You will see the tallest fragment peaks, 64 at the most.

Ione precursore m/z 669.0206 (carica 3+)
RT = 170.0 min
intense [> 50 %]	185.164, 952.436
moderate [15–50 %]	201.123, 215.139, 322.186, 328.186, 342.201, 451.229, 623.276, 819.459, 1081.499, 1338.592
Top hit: LVDLLIEKETIDGDEFR
Match confidence: strong
Formula: C89H145N21O31
Theoretical neutral mass: 2004.0415 Da
Backbone bonds with an ion: 5 of 16
Order taken from the database: L1-D3, L4-E9, T10-D12, G13-D14, F16-R17
Marked peaks: 185.164 [a2], 215.139 [internal TI], 322.186 [y2], 328.186 [b3], 342.201 [internal DLL], 451.229 [y3], 623.276 [y5], 952.436 [y8]

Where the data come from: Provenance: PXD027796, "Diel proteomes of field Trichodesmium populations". Sample conditions: organism: Trichodesmium; material: colonies of mixed morphology; setting: open ocean surface, subtropical Atlantic; extract: SDS protein extract, tryptic digest. Protease for the digest: trypsin. The experiment used Q Exactive HF as its mass spectrometer.